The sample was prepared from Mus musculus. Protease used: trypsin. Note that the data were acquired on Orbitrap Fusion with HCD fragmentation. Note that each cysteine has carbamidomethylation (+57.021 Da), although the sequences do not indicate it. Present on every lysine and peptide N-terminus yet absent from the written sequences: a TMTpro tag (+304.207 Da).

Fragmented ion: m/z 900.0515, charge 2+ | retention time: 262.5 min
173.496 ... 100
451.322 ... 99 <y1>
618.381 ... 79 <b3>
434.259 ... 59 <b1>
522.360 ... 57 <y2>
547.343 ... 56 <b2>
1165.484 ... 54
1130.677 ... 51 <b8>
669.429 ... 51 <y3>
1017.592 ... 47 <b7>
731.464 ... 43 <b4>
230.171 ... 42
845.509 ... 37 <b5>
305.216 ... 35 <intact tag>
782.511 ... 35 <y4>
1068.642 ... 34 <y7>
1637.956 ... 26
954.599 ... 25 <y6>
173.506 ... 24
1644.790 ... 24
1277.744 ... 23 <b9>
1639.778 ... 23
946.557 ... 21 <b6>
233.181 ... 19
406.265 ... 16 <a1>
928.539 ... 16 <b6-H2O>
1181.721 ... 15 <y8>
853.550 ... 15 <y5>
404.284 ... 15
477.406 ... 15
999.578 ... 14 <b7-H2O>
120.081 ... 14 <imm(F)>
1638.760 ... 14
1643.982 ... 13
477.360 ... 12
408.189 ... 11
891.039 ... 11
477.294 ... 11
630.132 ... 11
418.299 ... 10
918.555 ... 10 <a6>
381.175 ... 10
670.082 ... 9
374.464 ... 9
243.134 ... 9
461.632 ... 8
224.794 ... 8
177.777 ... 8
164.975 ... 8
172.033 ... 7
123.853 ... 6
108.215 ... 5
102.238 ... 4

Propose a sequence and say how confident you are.
ELALNTALFAK 99%

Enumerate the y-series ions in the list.
y1, y2, y3, y4, y5, y6, y7 and y8.

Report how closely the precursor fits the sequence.
From the calculated m/z, 900.0498, an error of +1.9 ppm follows.